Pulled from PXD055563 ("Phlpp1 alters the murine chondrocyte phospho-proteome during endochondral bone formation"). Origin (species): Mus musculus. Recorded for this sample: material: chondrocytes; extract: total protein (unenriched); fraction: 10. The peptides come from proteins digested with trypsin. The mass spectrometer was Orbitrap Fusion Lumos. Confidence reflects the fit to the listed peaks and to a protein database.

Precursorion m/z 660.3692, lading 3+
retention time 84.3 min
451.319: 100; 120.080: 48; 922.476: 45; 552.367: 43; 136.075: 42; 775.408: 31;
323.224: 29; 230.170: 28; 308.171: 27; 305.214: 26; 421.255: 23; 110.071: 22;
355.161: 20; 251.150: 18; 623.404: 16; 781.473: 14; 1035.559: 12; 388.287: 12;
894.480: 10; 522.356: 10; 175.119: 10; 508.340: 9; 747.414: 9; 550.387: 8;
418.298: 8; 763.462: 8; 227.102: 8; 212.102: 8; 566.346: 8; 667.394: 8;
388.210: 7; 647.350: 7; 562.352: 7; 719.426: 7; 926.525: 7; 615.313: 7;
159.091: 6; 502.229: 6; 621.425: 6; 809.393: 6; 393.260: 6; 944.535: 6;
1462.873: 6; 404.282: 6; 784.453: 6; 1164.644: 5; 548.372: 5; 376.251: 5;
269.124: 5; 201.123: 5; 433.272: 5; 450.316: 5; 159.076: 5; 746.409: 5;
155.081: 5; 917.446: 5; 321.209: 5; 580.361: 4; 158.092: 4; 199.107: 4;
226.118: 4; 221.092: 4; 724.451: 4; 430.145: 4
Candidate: LHGLPEQFLYGTATK(+304.21) (near certain)
Mods: a TMTpro tag on K15
Calculated mass: 1978.0849 Da
Error: +0.5 ppm
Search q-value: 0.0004
From protein: DNA topoisomerase 2-beta (Top2b, Q64511)
Position in protein: 686-700
Observed mass: 1978.086 Da
Ions assigned: 451.32 y1; 120.08 imm. F; 922.48 b8; 552.37 y2; 136.08 imm. Y; 775.41 b7; 308.17 b3; 305.21 intact tag; 421.26 b4; 110.07 imm. H; 355.16 internal PEQ; 251.15 b2; 623.40 y3; 781.47 y5; 1035.56 b9; 894.48 a8; 747.41 a7; 763.46 y5-H2O; 227.10 internal PE; 388.21 b7++; 647.35 b6; 926.53 y6-H2O; 615.31 internal PEQFL; 502.23 internal PEQF; 393.26 a4; 944.54 y6; 159.08 internal GT; 199.11 internal PE-CO; 221.09 internal YG; 724.45 y4